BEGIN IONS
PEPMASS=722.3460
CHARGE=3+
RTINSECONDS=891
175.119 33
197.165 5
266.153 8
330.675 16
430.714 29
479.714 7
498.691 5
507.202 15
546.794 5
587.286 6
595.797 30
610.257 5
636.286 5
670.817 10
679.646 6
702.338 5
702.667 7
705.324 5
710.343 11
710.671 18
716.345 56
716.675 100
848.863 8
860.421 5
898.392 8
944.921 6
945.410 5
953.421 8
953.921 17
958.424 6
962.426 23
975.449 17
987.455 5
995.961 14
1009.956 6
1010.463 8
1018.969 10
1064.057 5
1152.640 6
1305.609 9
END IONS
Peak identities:
mz,ion
175.119,y1
266.153,y4 2+
330.675,y5 2+
860.421,y7
430.714,y7 2+
975.449,y8
848.863,y14 2+
898.392,y15 2+
962.426,y16 2+
1018.969,y17 2+
679.646,y17 3+
595.797,b10 2+
1305.609,b11
995.961,b17 2+
958.424,y8-NH3
479.714,y8-NH3 2+
953.421,y16-H2O 2+
953.921,y16-NH3 2+
1009.956,y17-H2O 2+
1010.463,y17-NH3 2+
587.286,b10-NH3 2+
987.455,b17-NH3 2+
716.345,parent-H2O 3+
716.675,parent-NH3 3+
Best candidate: KIQVLQQQADDAEERAER + a calcium ion in place of two protons (+37.947 Da) (site open)
ID confidence: 90%
Measured neutral mass: 2164.016 Da

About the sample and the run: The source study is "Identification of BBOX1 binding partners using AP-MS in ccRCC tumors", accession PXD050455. The sample is from Homo sapiens. Conditions of this sample: material: cell-derived xenograft tumor; extract: HA-agarose immunoprecipitate, tryptic digest. The enzyme used for digestion was trypsin. The instrument was Q Exactive HF, and the fragmentation method was HCD.